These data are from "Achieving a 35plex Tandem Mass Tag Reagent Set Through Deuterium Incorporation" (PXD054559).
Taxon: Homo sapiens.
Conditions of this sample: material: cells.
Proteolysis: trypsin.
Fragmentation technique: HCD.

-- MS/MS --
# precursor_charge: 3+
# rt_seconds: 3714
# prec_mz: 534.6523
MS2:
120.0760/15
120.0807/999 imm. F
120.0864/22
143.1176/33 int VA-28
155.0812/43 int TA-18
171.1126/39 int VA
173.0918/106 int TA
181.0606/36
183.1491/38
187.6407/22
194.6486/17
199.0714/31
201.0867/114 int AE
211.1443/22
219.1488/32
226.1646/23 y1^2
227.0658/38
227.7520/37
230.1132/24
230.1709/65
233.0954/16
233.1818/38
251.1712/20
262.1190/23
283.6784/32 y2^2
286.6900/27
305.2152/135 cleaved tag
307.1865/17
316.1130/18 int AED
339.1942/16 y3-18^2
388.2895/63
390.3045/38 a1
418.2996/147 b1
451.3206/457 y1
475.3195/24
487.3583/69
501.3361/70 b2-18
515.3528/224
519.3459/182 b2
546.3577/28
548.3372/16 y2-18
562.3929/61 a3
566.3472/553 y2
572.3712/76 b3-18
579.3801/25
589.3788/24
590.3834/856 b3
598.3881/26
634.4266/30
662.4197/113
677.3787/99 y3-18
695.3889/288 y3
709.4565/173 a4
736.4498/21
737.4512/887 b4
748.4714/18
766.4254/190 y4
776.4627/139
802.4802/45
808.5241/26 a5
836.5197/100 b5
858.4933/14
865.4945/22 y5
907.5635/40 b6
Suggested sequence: (+304.21)-LTAFVAEDK(+304.21) 99%
Elemental formula: C61[13C]14H122N12[15N]4O21
Theoretical neutral mass: 1600.9322 Da
Error: +1.8 ppm
Intensity explained: 81%
Bond coverage: 8 of 8
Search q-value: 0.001
Source protein: Bridge-like lipid transfer protein family member 2 (BLTP2, Q14667)
Residues the ladder does not order: none